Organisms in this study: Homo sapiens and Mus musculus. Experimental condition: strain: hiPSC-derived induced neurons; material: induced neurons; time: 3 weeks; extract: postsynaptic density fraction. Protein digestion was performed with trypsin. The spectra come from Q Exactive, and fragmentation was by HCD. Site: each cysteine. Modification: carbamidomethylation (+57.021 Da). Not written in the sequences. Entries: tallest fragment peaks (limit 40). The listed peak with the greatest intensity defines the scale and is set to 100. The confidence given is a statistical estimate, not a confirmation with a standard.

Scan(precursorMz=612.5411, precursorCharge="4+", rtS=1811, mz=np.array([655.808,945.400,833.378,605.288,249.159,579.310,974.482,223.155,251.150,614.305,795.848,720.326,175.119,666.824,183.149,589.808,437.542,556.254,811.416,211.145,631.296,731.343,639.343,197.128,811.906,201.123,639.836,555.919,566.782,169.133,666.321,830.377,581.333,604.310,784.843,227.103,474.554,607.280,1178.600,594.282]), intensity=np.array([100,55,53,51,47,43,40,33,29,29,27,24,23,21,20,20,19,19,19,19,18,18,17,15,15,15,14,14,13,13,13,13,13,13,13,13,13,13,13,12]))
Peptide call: GGSPIIQEPEEPSEHREESSPR (prob. 90%)
Mods: none
Calculated mass: 2446.1361 Da
Precursor error: -0.3 ppm
Cleavages seen: 6 of 21
Source protein: Ankyrin-2 (ANK2, Q01484)
Position in protein: 3821-3842
Taxon: Homo sapiens
Precursor neutral mass: 2446.135 Da
Stretches of unproven order: G1-E8, S13-P21
Ion assignments: 655.808 y(11)++, 833.378 y(14)++, 720.326 y(12)++, 175.119 y(1), 437.542 y(11)+++, 556.254 y(14)+++ 13C, 555.919 y(14)+++, 581.333 internal-PIIQE, 784.843 y(13)++, 607.280 y(10)++